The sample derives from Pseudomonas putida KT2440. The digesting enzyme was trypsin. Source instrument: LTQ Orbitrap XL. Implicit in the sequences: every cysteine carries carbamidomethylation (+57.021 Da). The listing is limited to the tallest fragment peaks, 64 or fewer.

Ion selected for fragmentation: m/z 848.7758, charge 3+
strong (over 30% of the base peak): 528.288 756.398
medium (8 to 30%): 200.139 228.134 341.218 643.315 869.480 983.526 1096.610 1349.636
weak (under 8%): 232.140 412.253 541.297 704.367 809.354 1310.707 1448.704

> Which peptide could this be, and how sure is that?
NLLAEYGCSLLDVINILDPQAGR
P(correct): 99%
Competing matches: none

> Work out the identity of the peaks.
528.288 (y5); 756.398 (y7); 983.526 (y9); 643.315 (y6); 228.134 (b2); 341.218 (b3); 200.139 (a2); 1096.610 (y10); 1349.636 (b12); 869.480 (y8); 541.297 (b5); 412.253 (b4); 1448.704 (b13); 1310.707 (y12); 704.367 (b6); 232.140 (y2)

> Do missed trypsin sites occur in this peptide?
Missed cleavages: none.

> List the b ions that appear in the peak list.
b2, b3, b4, b5, b6, b12 and b13.